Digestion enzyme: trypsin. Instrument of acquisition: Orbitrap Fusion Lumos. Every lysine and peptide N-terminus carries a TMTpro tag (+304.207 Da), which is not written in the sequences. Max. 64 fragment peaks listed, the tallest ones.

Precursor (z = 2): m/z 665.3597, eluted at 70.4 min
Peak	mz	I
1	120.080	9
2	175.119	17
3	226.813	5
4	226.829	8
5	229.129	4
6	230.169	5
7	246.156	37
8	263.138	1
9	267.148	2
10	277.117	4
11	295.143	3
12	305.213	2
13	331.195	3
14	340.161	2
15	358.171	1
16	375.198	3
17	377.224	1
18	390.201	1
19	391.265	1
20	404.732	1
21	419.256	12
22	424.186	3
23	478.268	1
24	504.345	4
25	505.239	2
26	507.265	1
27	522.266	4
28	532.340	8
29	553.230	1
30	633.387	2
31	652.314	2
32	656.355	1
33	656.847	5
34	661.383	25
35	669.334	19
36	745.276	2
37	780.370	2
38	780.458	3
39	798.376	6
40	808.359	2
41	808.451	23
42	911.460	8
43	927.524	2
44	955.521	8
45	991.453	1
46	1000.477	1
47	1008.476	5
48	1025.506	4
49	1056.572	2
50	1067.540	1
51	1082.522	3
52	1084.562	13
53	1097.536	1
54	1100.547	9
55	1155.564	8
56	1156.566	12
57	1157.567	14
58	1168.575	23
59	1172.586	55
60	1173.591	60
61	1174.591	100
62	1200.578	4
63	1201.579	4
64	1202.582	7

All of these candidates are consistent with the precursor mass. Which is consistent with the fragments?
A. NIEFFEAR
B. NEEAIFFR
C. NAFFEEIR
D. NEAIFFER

Choice A (NIEFFEAR). Matched ions (b and y): 13 for A, 3 for B, 3 for C and 3 for D.

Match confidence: secure
Annotated peaks:
mz,ion
120.080,immonium F
175.119,y1
229.129,y2-NH3
246.156,y2
305.213,intact tag
358.171,y3-NH3
375.198,y3
390.201,int. IEF
391.265,a1
419.256,b1
424.186,int. EFF
504.345,a2
505.239,y4-NH3
522.266,y4
532.340,b2
553.230,int. EFFE
633.387,a3
652.314,y5-NH3
656.355,prec-H2O(2+)
656.847,prec-NH3(2+)
661.383,b3
669.334,y5
780.370,y6-H2O
780.458,a4
798.376,y6
808.451,b4
911.460,y7
927.524,a5
955.521,b5
1056.572,a6
1067.540,b6-NH3
1084.562,b6